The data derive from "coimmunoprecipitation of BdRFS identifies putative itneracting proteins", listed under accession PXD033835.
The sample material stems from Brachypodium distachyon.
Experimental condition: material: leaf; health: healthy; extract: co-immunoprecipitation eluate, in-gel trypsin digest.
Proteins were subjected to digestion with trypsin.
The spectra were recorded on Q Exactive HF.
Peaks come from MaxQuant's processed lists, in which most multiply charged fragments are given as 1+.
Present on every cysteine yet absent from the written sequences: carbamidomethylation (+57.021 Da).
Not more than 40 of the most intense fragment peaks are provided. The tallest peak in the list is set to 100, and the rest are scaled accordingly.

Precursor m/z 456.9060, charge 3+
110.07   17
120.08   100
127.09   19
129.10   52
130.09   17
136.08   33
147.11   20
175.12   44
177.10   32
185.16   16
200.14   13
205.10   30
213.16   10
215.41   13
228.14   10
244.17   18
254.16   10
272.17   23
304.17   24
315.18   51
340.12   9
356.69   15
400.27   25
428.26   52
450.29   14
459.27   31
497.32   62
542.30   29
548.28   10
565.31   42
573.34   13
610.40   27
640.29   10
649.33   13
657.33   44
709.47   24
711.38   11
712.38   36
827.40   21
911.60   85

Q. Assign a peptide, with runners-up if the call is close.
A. RASLNDFDRFK - 99%

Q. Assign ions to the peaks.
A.
m/z 120.08: immonium F
m/z 129.10: y1-H2O
m/z 130.09: y1-NH3
m/z 147.11: y1
m/z 315.18: b3
m/z 356.69: y5²⁺
m/z 400.27: a4
m/z 428.26: b4
m/z 450.29: y3
m/z 542.30: b5
m/z 548.28: y4-NH3
m/z 565.31: y4
m/z 657.33: b6
m/z 712.38: y5
m/z 827.40: y6